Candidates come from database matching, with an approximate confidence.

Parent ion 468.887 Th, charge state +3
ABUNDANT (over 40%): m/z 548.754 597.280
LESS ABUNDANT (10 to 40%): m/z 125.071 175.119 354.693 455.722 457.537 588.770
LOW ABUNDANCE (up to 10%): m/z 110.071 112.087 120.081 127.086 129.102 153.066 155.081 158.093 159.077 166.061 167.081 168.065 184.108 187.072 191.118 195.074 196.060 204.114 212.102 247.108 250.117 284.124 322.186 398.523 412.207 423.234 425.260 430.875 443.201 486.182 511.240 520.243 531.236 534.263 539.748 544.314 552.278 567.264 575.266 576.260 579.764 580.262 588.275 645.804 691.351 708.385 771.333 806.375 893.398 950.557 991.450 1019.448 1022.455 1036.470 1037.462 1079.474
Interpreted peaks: 175.12 y1 +R; 322.19 y2 +F; 423.23 y3 +T; 552.28 y4 +E; 708.39 y5 +R; 354.69 y5²⁺; 412.21 y6²⁺ +D; 455.72 y7²⁺ +S; 520.24 y8²⁺ +E; 548.75 y9²⁺ +G; 597.28 y10²⁺ +P; 398.52 y10³⁺; 645.80 y11²⁺ +P; 430.88 y11³⁺; 212.10 b2 +NP; 158.09 y1-NH3; 534.26 y4-H2O; 691.35 y5-NH3; 806.38 y6-NH3; 1022.46 y8-NH3; 511.24 y8-H2O²⁺; 1079.47 y9-NH3; 539.75 y9-H2O²⁺; 588.28 y10-H2O²⁺; 588.77 y10-NH3²⁺; 195.07 b2-NH3; 184.11 a2; 127.09 internal PG-CO; 155.08 internal PG; 159.08 internal GE-CO; 187.07 internal GE; 284.12 internal PGE; 486.18 internal PGESD; 112.09 immonium R-NH3; 120.08 immonium F
Matches: {"NPPGESDRETFR": "99%"}
Explained intensity: 75% | Bonds covered: 11 of 11 | Precursor neutral mass: 1403.639 Da

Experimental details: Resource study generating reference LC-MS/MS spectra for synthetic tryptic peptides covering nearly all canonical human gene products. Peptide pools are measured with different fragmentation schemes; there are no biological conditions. Sample details: run type: standard. The technique used to fragment the peptides was HCD. The sample consists of synthetic peptides.